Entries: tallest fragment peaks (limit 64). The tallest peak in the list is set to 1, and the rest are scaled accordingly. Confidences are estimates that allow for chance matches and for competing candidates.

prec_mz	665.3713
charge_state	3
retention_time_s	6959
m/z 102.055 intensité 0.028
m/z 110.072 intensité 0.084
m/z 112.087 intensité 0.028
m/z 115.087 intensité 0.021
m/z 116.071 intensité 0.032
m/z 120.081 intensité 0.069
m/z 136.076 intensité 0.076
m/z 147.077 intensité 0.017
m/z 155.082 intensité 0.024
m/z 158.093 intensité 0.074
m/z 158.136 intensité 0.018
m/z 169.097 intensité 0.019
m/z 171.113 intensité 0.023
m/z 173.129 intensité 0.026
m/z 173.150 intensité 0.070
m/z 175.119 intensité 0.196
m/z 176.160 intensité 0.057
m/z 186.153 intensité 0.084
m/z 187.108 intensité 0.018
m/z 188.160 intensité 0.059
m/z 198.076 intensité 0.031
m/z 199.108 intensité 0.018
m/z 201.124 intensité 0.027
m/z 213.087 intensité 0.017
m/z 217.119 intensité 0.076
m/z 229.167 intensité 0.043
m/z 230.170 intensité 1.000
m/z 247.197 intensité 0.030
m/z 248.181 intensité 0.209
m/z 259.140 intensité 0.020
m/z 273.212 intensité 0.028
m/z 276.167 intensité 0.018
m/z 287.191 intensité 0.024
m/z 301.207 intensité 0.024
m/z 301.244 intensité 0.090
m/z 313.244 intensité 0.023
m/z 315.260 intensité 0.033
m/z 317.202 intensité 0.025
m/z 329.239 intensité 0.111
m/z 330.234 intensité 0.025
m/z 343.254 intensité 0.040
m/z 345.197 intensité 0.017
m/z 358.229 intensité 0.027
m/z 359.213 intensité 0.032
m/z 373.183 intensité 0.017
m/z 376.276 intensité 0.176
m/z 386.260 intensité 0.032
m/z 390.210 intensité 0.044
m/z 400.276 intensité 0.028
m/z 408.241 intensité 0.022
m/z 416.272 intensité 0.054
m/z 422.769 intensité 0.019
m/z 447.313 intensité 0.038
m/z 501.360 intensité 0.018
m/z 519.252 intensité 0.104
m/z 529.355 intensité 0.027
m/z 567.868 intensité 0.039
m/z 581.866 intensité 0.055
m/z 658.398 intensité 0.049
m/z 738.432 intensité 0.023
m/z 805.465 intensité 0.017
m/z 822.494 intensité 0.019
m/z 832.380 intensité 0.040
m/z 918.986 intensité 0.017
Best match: [+229.1629]-VSLEFK[+229.1629]PTDENTR
Reliability: 0.99
Modified residues: a TMT 6/10/11-plex tag on the N-terminus and a TMT 6/10/11-plex tag on K6 | Theoretical neutral mass: 1993.0886 Da | Cleavages seen: 10 of 12 | Source protein: Xylose isomerase-like TIM barrel domain-containing protein (EMIHUDRAFT_124048, R1C7M9) | Species: Emiliania huxleyi
Peak assignments: [(230.170, "intact tag"), (175.119, "y1"), (329.239, "b1"), (519.252, "y4"), (301.244, "a1"), (158.093, "y1-NH3"), (120.081, "immonium F"), (581.866, "b6^2"), (416.272, "b2"), (658.398, "b4"), (390.210, "y3"), (832.380, "y7"), (102.055, "immonium E"), (112.087, "immonium R-NH3"), (529.355, "b3"), (738.432, "b9^2"), (259.140, "y2-NH3"), (501.360, "a3"), (276.167, "y2"), (373.183, "y3-NH3"), (805.465, "b5")]

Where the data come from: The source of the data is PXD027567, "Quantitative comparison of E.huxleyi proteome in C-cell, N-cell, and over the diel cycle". The sample was obtained from Emiliania huxleyi. Proteolysis: trypsin. Spectra were acquired by HCD fragmentation; the instrument was Q Exactive HF.